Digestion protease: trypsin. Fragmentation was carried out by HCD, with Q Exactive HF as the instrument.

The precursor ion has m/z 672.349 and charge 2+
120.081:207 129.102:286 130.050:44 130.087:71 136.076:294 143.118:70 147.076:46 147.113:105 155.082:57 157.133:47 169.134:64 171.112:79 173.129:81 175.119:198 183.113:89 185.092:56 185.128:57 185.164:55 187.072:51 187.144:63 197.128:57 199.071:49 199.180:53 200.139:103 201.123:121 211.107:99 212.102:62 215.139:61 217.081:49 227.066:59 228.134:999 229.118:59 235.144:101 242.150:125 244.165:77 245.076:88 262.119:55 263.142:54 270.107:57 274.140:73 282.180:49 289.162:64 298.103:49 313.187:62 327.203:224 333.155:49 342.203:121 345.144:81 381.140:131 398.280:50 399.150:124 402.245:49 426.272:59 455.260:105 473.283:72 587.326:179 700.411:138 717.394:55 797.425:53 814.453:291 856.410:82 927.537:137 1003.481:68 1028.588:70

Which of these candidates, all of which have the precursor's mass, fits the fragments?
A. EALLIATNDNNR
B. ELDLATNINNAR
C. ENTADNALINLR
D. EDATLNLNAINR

It is D, EDATLNLNAINR.

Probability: 0.99
Labelled peaks: 175.119 y1; 217.081 a2; 227.066 b2-H2O; 245.076 b2; 289.162 y2; 298.103 b3-H2O; 399.150 b4-H2O; 402.245 y3; 455.260 int(LNLN); 473.283 y4; 587.326 y5; 700.411 y6; 797.425 y7-NH3; 814.453 y7; 927.537 y8; 1028.588 y9